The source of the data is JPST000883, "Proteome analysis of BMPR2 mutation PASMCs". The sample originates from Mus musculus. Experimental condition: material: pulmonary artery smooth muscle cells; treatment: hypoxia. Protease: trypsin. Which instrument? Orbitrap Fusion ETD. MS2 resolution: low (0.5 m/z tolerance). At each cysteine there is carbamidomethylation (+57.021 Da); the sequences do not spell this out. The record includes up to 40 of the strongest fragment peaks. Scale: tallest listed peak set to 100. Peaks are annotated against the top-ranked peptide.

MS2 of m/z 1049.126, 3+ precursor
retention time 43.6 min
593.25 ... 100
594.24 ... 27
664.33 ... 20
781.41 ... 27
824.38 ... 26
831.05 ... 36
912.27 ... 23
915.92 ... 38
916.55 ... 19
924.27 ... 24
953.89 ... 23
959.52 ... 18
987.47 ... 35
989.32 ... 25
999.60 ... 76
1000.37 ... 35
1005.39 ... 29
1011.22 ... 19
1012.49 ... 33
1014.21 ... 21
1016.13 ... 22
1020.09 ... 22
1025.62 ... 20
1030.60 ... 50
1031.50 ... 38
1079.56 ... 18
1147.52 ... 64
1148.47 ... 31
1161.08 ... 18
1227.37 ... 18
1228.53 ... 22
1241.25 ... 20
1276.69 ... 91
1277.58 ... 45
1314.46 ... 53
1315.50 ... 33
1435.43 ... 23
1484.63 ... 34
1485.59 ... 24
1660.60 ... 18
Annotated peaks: 593.25 y5 | 664.33 y6 | 824.38 y7 | 1227.37 y10 | 1314.46 y11 | 1484.63 y13 | 999.60 y18 2+ | 1079.56 y19 2+ | 987.47 b8 | 1147.52 b9 | 781.41 b13 2+ | 831.05 b14 2+ | 915.92 b16 2+ | 1161.08 b20 2+ | 1241.25 b21 2+ | 1276.69 b22 2+ | 1435.43 b25 2+ | 1228.53 y21-H2O 2+ | 1030.60 b18-H2O 2+ | 959.52 b17 2+ or a8 | 594.24 y5 isotope | 1148.47 b9 isotope | 1315.50 y11 isotope
Putative peptide: ALEVEECRCPPGYVGLSCQDCAPGYTR as its M+1 isotope, high
PTMs: only the fixed ones
Explained intensity: 67%
Cleavages seen: 10 of 26
Source protein: Basement membrane-specific heparan sulfate proteoglycan core protein (Hspg2, Q05793)
Residues: 1524-1550
Stretches of unproven order: A1-R8, P10-Y13, G15-L16, C18-D20, P23-Y25, T26-R27